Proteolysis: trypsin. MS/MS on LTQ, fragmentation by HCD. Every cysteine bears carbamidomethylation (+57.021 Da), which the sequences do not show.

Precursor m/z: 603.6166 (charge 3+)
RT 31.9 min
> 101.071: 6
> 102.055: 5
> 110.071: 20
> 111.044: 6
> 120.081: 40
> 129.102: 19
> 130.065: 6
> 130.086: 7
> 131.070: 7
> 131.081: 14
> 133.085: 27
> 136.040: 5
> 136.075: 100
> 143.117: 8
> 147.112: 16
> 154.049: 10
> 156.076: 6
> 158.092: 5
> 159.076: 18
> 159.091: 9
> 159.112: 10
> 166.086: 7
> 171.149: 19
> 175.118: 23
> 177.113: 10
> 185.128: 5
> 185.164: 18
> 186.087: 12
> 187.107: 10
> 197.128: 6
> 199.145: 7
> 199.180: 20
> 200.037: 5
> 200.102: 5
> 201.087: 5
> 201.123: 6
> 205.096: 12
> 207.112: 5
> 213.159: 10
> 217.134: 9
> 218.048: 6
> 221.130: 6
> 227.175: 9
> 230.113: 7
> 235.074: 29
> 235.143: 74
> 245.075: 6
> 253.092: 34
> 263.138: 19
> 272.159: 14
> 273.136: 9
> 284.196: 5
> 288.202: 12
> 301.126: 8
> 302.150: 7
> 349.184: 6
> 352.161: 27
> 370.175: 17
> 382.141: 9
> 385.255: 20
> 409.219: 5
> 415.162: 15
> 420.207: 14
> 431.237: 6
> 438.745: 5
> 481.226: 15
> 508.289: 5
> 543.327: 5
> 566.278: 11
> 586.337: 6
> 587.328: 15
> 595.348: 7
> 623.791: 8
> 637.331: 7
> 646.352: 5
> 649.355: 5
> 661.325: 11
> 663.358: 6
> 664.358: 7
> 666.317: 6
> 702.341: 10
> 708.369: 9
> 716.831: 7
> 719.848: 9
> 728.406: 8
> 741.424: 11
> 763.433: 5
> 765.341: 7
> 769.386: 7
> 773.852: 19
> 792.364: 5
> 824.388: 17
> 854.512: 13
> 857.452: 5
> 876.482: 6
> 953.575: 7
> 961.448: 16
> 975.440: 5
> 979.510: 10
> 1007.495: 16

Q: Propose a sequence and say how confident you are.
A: YVNWDGIHYTEAANR, probability 99%

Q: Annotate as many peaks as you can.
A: E immonium 102.055, H immonium 110.071, Y immonium 136.075, y1-NH3 158.092, W immonium 159.091, y1 175.118, a2 235.143, b2 263.138, a3 349.184, y4 431.237, y8^2 481.226, y10^2 566.278, y11^2 623.791, y6 661.325, y12^2 716.831, y13-NH3^2 765.341, y13^2 773.852, y7 824.388, y8 961.448
Probably co-isolated: DHVIALGDPLR, charge 2, m/z 603.34; its peaks: b2 253.092, y2 288.202, b3 352.161, y3 385.255, y7 741.424, y8 854.512, y9 953.575